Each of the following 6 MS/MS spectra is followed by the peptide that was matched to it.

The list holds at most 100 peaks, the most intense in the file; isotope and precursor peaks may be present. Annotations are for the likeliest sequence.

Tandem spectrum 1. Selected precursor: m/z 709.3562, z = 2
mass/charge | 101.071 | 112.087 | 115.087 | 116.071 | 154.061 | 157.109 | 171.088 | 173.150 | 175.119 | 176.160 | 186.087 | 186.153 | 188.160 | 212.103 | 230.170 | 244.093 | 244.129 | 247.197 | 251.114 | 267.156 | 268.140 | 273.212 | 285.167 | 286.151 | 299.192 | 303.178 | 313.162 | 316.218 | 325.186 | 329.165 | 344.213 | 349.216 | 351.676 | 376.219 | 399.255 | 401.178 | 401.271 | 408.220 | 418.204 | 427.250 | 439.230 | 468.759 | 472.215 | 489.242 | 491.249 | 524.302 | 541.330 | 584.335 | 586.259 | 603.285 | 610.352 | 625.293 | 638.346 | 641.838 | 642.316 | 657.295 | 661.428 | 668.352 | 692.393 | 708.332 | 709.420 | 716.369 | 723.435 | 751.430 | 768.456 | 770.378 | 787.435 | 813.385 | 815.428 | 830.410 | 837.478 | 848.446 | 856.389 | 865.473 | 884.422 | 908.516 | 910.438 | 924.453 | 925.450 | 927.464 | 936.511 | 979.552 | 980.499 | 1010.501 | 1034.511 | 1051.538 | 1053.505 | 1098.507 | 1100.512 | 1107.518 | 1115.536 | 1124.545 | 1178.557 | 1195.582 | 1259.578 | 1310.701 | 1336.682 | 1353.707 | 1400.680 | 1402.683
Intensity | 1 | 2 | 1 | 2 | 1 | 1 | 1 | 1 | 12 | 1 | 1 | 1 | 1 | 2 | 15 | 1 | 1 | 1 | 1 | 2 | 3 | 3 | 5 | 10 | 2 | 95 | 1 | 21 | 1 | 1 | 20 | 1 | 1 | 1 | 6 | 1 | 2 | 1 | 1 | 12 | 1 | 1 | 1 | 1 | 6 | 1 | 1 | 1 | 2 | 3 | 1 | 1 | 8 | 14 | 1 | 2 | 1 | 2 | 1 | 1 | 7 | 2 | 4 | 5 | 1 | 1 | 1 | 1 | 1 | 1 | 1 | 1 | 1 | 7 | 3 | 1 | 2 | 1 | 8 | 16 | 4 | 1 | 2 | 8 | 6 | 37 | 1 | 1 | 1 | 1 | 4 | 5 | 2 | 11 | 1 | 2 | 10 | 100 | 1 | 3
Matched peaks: 175.119 y1 +R, 303.178 y2 +Q, 418.204 y3 +D, 489.242 y4 +A, 603.285 y5 +N, 716.369 y6 +L, 830.410 y7 +N, 927.464 y8 +P, 344.213 b1 +(+229.16)-N, 491.249 b2 +M(+15.99), 815.428 b5 +PNL, 1115.536 b8 +NAD, 157.109 y1-H2O, 285.167 y2-H2O, 286.151 y2-NH3, 401.178 y3-NH3, 472.215 y4-NH3, 586.259 y5-NH3, 813.385 y7-NH3, 910.438 y8-NH3, 1010.501 y9-CH4SO, 427.250 b2-CH4SO, 524.302 b3-CH4SO, 638.346 b4-CH4SO, 751.430 b5-CH4SO, 865.473 b6-CH4SO, 936.511 b7-CH4SO, 1051.538 b8-CH4SO, 1098.507 b8-NH3, 316.218 a1, 787.435 a5, 325.186 int PNL, 439.230 int PNLN, 625.293 int PNLNAD, 101.071 imm. Q, 112.087 imm. R-NH3, 230.170 cleaved tag
Putative peptide: (+229.16)-NM(+15.99)PNLNADQR
How sure: 99%
Other contenders: none close
Specificity: one end was not made by the enzyme

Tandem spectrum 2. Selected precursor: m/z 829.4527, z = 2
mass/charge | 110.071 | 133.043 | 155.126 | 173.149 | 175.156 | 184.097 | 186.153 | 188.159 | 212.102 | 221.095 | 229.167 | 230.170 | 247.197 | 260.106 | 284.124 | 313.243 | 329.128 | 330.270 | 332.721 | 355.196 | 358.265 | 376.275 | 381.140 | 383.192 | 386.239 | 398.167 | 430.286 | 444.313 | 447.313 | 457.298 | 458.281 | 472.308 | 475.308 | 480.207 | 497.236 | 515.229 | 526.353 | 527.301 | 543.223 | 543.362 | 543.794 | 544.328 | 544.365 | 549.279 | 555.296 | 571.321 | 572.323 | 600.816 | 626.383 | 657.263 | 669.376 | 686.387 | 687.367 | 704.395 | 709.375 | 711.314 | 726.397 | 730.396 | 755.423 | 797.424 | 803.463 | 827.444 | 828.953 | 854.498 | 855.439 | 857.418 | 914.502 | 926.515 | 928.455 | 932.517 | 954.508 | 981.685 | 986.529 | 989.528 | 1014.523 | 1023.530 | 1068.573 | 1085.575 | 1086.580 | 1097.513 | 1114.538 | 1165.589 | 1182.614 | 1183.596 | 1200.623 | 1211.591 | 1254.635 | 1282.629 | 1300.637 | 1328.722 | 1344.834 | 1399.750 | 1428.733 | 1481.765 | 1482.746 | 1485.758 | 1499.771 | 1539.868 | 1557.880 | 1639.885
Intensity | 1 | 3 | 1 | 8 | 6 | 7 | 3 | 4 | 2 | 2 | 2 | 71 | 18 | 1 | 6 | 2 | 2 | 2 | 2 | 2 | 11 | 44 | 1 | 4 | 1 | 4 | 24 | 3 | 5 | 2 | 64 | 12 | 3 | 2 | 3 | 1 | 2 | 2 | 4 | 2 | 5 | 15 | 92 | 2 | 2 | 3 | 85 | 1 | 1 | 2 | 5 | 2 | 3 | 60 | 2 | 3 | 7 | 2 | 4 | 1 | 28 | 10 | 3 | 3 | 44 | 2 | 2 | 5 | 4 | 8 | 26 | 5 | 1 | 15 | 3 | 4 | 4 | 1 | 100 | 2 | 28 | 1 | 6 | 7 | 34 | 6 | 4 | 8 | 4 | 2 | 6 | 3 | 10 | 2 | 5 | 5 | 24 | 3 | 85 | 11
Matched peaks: 376.275 y1 +K(+229.16), 447.313 y2 +A, 544.365 y3 +P, 704.395 y4 +C(+57.02), 803.463 y5 +V, 989.528 y7 +GE, 1086.580 y8 +P, 543.794 y8^2, 1200.623 y9 +N, 600.816 y9^2, 458.281 b1 +(+229.16)-K(+100.02), 572.323 b2 +N, 669.376 b3 +P, 726.397 b4 +G, 855.439 b5 +E, 954.508 b6 +V, 1114.538 b7 +C(+57.02), 1211.591 b8 +P, 1282.629 b9 +A, 358.265 y1-H2O, 526.353 y3-H2O, 686.387 y4-H2O, 687.367 y4-NH3, 914.502 y6-H2O, 1068.573 y8-H2O, 1182.614 y9-H2O, 1183.596 y9-NH3, 555.296 b2-NH3, 709.375 b4-NH3, 1097.513 b7-NH3, 430.286 a1, 544.328 a2, 827.444 a5, 926.515 a6, 1254.635 a9, 212.102 int NP, 260.106 int VC(+57.02), 284.124 int PGE, 329.128 int C(+57.02)PA, 383.192 int PGEV, 398.167 int NPGE, 543.223 int PGEVC(+57.02), 133.043 imm. C(cam), 230.170 cleaved tag
Putative peptide: (+229.16)-K(+100.02)NPGEVC(+57.02)PAK(+229.16)
How sure: 90%
Other contenders: none close
Protein: Alkyl hydroperoxide reductase C (ahpC, P0A0B5)

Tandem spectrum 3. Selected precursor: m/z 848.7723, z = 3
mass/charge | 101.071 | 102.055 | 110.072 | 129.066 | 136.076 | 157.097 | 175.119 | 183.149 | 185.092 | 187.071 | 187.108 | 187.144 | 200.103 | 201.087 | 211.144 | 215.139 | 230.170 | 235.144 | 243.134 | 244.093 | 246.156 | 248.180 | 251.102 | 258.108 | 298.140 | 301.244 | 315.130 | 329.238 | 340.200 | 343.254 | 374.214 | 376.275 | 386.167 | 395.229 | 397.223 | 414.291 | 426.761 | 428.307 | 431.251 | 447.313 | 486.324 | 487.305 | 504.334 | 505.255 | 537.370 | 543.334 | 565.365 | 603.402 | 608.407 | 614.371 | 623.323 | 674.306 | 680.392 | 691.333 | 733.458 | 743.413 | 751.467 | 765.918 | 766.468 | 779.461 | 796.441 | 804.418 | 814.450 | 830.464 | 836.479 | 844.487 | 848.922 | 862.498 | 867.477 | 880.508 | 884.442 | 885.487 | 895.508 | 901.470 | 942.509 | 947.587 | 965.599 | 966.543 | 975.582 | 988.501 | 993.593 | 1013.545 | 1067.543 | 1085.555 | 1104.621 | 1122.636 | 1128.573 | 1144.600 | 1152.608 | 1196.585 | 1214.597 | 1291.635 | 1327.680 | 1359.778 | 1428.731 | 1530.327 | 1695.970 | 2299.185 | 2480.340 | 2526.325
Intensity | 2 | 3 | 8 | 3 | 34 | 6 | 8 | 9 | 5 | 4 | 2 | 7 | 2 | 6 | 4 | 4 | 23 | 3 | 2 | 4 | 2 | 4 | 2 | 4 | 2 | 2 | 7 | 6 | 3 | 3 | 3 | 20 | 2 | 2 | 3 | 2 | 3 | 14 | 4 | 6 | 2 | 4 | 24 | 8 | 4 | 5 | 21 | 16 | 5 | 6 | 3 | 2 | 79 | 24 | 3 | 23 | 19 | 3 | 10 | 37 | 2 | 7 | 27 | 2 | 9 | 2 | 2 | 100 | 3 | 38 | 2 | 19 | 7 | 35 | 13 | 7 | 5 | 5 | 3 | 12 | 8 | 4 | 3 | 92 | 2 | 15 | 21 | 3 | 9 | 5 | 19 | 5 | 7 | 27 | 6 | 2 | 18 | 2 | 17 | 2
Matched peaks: 376.275 y1 +K(+229.16), 504.334 y2 +Q, 603.402 y3 +V, 766.468 y4 +Y, 895.508 y5 +E, 966.543 y6 +A, 1152.608 y8 +GE, 343.254 b1 +(+229.16)-I, 414.291 b2 +A, 543.334 b3 +E, 614.371 b4 +A, 743.413 b5 +E, 814.450 b6 +A, 885.487 b7 +A, 942.509 b8 +G, 1013.545 b9 +A, 1128.573 b10 +D, 1291.635 b11 +Y, 486.324 y2-H2O, 487.305 y2-NH3, 796.441 b6-H2O, 867.477 b7-H2O, 200.103 int AAG, 244.093 int GAD, 258.108 int GEA, 315.130 int AGAD, 101.071 imm. Q, 102.055 imm. E, 136.076 imm. Y, 230.170 cleaved tag
Putative peptide: (+229.16)-IAEAEAAGADYVGEAEYVQK(+229.16) isolated at M+2
How sure: 99%
Other contenders: none close
Protein: Large ribosomal subunit protein uL1 (rplA, P66091)

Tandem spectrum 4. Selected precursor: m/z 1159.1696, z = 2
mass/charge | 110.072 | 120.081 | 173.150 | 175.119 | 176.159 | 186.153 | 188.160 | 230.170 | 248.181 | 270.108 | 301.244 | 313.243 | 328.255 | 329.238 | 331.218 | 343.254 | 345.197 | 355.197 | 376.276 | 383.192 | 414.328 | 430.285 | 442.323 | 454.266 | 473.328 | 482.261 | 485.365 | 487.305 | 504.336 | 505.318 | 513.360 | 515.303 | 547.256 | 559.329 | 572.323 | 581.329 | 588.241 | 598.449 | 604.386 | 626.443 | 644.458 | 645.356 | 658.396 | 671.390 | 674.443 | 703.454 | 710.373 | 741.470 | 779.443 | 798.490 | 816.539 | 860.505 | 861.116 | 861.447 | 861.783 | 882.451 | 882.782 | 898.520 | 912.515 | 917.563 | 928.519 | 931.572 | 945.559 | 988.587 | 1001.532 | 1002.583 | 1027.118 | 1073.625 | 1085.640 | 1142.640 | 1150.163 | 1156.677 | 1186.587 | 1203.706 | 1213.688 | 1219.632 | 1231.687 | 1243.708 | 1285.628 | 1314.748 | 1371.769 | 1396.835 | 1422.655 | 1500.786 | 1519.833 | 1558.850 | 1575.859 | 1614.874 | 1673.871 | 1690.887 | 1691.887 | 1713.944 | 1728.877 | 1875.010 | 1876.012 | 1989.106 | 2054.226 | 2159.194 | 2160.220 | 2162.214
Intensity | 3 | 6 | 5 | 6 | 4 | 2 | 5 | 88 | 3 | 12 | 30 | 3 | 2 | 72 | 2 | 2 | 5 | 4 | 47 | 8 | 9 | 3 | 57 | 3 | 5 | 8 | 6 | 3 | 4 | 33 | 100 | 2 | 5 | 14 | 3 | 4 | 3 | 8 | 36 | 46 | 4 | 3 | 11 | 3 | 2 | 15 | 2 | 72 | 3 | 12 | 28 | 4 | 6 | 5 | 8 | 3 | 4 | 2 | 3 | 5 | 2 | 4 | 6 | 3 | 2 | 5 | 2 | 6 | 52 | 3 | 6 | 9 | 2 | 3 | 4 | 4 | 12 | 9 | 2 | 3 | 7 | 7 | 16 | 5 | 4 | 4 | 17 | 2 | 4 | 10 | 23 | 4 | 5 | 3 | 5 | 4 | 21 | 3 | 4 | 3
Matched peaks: 376.276 y1 +K(+229.16), 505.318 y2 +E, 604.386 y3 +V, 703.454 y4 +V, 816.539 y5 +L, 931.572 y6 +D, 988.587 y7 +G, 1085.640 y8 +P, 1156.677 y9 +A, 1243.708 y10 +S, 1314.748 y11 +A, 1371.769 y12 +G, 1575.859 y14 +GF, 1690.887 y15 +D, 1875.010 y17 +AI, 329.238 b1 +(+229.16)-V, 442.323 b2 +I, 513.360 b3 +A, 626.443 b4 +I, 741.470 b5 +D, 798.490 b6 +G, 945.559 b7 +F, 1002.583 b8 +G, 1073.625 b9 +A, 1231.687 b11 +SA, 1500.786 b14 +PGD, 487.305 y2-H2O, 1673.871 y15-NH3, 1142.640 b10-H2O, 1213.688 b11-H2O, 301.244 a1, 414.328 a2, 485.365 a3, 598.449 a4, 917.563 a7, 270.108 int PGD, 383.192 int PGDL, 482.261 int PGDLV, 581.329 int PGDLVV, 120.081 imm. F, 230.170 cleaved tag, 1691.887 y15 M+1, 1876.012 y17 M+1
Putative peptide: (+229.16)-VIAIDGFGASAPGDLVVEK(+229.16) isolated at M+1
How sure: 99%
Other contenders: none close
Protein: Transketolase (tkt, P66962)

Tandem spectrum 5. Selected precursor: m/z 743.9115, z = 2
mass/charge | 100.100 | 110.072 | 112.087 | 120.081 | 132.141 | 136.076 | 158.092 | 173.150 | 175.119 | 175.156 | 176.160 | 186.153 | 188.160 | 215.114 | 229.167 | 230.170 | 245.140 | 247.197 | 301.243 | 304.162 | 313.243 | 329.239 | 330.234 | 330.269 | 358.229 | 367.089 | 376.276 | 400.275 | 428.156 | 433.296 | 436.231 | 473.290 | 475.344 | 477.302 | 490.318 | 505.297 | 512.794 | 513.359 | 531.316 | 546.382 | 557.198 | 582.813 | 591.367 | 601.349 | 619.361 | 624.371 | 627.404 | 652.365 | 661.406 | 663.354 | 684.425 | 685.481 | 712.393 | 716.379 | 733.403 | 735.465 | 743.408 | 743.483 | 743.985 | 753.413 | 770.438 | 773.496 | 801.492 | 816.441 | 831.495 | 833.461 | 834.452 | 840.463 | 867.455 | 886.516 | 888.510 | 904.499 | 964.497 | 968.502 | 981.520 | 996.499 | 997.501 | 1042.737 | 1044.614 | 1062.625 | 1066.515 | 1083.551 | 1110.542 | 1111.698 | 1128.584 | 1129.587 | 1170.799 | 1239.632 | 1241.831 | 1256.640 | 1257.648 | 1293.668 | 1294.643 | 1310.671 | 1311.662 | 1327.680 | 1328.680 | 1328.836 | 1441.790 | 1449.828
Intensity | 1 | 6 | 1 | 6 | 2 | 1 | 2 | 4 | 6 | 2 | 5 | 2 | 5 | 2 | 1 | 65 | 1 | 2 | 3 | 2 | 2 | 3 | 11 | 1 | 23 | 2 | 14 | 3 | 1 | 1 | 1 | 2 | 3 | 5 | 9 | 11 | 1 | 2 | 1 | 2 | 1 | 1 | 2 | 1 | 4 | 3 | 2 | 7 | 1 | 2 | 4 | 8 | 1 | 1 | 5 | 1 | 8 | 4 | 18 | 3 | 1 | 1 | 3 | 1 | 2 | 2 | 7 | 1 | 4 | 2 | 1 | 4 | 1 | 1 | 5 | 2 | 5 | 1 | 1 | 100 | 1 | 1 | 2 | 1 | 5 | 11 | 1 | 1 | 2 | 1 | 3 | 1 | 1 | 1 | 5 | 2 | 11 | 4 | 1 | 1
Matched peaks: 376.276 y1 +K(+229.16), 490.318 y2 +N, 619.361 y3 +E, 733.403 y4 +N, 834.452 y5 +T, 981.520 y6 +F, 1128.584 y7 +F, 358.229 b1 +(+229.16)-Q, 505.297 b2 +F, 652.365 b3 +F, 753.413 b4 +T, 867.455 b5 +N, 996.499 b6 +E, 1110.542 b7 +N, 473.290 y2-NH3, 601.349 y3-H2O, 716.379 y4-NH3, 816.441 y5-H2O, 964.497 y6-NH3, 330.234 a1, 477.302 a2, 624.371 a3, 968.502 a6, 743.408 precursor^2, 120.081 imm. F, 230.170 cleaved tag, 997.501 b6 M+1, 1129.587 y7 M+1
Putative peptide: (+229.16)-QFFTNENK(+229.16) isolated at M+1
How sure: 99%
Other contenders: none close

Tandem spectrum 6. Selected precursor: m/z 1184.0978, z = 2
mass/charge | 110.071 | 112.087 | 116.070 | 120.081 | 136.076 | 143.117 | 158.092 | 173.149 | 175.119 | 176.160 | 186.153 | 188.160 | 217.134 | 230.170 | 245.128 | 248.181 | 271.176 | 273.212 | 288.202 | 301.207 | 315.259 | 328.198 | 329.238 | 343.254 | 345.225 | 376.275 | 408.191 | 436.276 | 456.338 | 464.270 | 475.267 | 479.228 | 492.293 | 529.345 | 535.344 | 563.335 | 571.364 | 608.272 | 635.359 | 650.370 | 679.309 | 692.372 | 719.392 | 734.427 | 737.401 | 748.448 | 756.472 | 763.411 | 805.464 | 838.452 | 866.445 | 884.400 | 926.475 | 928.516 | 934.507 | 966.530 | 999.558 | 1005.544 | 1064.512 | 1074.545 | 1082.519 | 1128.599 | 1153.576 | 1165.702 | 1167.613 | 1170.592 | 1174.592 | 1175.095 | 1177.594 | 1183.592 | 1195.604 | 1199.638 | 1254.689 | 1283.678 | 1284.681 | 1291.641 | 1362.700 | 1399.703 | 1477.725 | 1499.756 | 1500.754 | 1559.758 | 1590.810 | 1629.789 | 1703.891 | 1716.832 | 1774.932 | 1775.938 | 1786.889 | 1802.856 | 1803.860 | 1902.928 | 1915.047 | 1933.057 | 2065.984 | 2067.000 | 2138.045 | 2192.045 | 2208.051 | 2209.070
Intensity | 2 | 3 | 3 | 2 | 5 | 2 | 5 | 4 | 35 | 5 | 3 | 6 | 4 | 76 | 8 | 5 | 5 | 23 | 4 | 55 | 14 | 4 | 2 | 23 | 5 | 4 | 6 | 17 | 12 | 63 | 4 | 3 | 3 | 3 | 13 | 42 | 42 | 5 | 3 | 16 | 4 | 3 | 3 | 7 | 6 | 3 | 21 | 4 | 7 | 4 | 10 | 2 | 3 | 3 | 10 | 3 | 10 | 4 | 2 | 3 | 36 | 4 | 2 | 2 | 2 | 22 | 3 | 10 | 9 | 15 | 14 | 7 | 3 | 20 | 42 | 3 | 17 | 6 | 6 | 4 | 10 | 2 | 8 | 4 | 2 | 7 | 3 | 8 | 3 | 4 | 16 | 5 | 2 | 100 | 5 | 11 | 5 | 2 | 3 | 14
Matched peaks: 175.119 y1 +R, 288.202 y2 +I, 345.225 y3 +G, 492.293 y4 +F, 692.372 y6 +EA, 763.411 y7 +A, 926.475 y8 +Y, 1170.592 y10 +PF, 1283.678 y11 +I, 1499.756 y13 +TD, 301.207 b1 +(+229.16)-A, 464.270 b2 +Y, 563.335 b3 +V, 650.370 b4 +S, 737.401 b5 +S, 866.445 b6 +E, 1082.519 b8 +TD, 1195.604 b9 +I, 1802.856 b14, 158.092 y1-NH3, 271.176 y2-NH3, 328.198 y3-NH3, 475.267 y4-NH3, 1153.576 y10-NH3, 719.392 b5-H2O, 1064.512 b8-H2O, 1177.594 b9-H2O, 273.212 a1, 436.276 a2, 535.344 a3, 838.452 a6, 1167.613 a9, 1174.592 precursor-NH3^2, 217.134 int PF-CO, 245.128 int PF, 408.191 int PFY, 479.228 int PFYA, 608.272 int PFYAE, 679.309 int PFYAEA, 112.087 imm. R-NH3, 120.081 imm. F, 136.076 imm. Y, 230.170 cleaved tag, 1175.095 precursor-NH3^2 M+1, 1284.681 y11 M+1, 1500.754 y13 M+1, 1803.860 b14 M+1
Putative peptide: (+229.16)-AYVSSETDIPFYAEAFGIR isolated at M+2
How sure: 99%
Other contenders: none close

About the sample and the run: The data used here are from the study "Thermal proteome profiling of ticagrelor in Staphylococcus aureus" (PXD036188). Sampled organism(s): Staphylococcus aureus. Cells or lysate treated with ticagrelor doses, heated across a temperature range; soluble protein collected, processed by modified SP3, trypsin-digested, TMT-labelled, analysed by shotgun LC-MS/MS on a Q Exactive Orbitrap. The enzyme used for digestion was trypsin. Instrument = Q Exactive.